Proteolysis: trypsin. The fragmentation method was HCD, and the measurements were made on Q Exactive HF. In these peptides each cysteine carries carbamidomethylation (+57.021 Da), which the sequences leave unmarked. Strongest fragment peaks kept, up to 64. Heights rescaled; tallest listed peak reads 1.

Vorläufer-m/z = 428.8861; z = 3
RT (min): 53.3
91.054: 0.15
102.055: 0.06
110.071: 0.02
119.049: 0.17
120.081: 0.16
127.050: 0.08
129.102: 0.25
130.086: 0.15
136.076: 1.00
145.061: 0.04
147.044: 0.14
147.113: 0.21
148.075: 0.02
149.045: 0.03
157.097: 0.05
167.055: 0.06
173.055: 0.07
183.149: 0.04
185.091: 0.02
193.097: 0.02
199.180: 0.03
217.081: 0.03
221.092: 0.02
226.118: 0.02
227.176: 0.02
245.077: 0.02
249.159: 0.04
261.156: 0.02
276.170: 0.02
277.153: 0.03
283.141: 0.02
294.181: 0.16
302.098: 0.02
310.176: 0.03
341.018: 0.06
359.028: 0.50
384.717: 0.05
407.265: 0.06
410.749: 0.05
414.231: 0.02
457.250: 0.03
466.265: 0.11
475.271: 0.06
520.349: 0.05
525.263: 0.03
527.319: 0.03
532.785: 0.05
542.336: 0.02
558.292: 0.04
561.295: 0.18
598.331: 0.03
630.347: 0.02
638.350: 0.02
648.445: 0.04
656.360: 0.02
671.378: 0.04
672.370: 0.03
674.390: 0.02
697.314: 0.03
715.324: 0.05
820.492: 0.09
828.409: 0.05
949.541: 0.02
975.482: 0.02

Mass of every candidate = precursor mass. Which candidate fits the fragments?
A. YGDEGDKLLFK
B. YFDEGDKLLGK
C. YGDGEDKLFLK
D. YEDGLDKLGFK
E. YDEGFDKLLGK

A. Matching b and y ions: 12 for A, 2 for B, 9 for C, 5 for D and 4 for E.

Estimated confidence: confident, 99%
Peak assignments:
immonium E 102.055
immonium F 120.081
y1-H2O 129.102
y1-NH3 130.086
immonium Y 136.076
internal GD-CO 145.061
y1 147.113
internal GD 173.055
a2 193.097
internal LL-CO 199.180
internal DE-CO 217.081
b2 221.092
internal LL 227.176
internal DE 245.077
y2-H2O 276.170
y2-NH3 277.153
y2 294.181
internal GDE 302.098
y3 407.265
y7²⁺ 410.749
y8-H2O²⁺ 466.265
y8²⁺ 475.271
y4 520.349
y9²⁺ 532.785
y10²⁺ 561.295
y5 648.445
y7 820.492
y8 949.541